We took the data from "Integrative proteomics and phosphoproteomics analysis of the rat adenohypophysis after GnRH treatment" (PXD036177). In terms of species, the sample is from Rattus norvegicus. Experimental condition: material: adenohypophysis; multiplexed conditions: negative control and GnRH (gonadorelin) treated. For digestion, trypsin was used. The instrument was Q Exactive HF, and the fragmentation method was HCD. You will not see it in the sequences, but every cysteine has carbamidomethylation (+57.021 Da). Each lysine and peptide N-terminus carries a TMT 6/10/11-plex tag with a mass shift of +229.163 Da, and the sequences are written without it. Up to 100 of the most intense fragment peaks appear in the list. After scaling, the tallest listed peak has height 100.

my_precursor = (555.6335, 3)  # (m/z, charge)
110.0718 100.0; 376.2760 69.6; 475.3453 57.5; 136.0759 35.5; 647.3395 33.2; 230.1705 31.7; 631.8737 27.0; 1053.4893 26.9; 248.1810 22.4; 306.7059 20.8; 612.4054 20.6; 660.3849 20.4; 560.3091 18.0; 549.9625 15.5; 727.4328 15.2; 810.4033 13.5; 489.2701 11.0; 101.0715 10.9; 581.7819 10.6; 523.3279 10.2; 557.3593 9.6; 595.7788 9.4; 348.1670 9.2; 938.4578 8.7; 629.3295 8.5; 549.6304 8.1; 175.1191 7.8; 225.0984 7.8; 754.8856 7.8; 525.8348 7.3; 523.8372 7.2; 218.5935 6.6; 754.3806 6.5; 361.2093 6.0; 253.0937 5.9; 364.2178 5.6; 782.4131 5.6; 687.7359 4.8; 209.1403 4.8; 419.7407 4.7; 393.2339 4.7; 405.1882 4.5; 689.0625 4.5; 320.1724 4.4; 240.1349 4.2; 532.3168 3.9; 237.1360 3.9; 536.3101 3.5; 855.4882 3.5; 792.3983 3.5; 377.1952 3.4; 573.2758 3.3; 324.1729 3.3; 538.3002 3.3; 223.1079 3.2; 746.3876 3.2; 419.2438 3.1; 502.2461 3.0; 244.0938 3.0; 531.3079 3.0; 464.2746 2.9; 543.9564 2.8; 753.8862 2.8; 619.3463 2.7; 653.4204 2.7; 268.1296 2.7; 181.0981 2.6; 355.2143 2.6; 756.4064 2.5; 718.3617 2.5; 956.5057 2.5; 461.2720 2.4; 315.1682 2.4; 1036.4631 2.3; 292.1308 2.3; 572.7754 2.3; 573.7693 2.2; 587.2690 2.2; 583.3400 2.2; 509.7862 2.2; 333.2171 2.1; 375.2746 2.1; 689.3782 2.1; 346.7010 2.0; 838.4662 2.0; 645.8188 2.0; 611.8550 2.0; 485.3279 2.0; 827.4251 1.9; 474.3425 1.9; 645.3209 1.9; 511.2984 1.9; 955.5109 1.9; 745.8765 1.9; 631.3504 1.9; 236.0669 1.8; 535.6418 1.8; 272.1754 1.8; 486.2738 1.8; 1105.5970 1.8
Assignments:
| m/z | ion |
|---|---|
| 101.0715 | imm(Q) |
| 110.0718 | imm(H) |
| 136.0759 | imm(Y) |
| 209.1403 | HV-CO internal |
| 225.0984 | DH-CO internal |
| 230.1705 | whole tag |
| 237.1360 | HV internal |
| 244.0938 | QD internal |
| 253.0937 | DH internal |
| 292.1308 | YQ internal |
| 306.7059 | y3^2+ |
| 333.2171 | a1 |
| 355.2143 | y4-H2O^2+ |
| 361.2093 | b1 |
| 364.2178 | y4^2+ |
| 376.2760 | y1 |
| 419.2438 | y5-H2O^2+ |
| 419.7407 | y5-NH3^2+ |
| 461.2720 | a2 |
| 475.3453 | y2 |
| 489.2701 | b2 |
| 509.7862 | y6^2+ |
| 532.3168 | a3 |
| 549.6304 | p-H2O^3+ |
| 549.9625 | p-NH3^3+ |
| 560.3091 | b3 |
| 587.2690 | b8-NH3^2+ |
| 595.7788 | b8^2+ |
| 612.4054 | y3 |
| 619.3463 | a4 |
| 629.3295 | b4-H2O |
| 647.3395 | b4 |
| 727.4328 | y4 |
| 782.4131 | a5 |
| 792.3983 | b5-H2O |
| 810.4033 | b5 |
| 838.4662 | y5-NH3 |
| 855.4882 | y5 |
| 938.4578 | b6 |
| 1036.4631 | b7-NH3 |
| 1053.4893 | b7 |
| 1105.5970 | y7 |
Putative peptide: MQASYQDHVK
Posterior probability: 99%
Elemental formula: C67[13C]8H119N17[15N]2O21S | Calculated monoisotopic mass: 1663.8758 Da | Error: +1.7 ppm | Explained intensity: 69% | Organism: Rattus norvegicus | Neutral mass: 1663.879 Da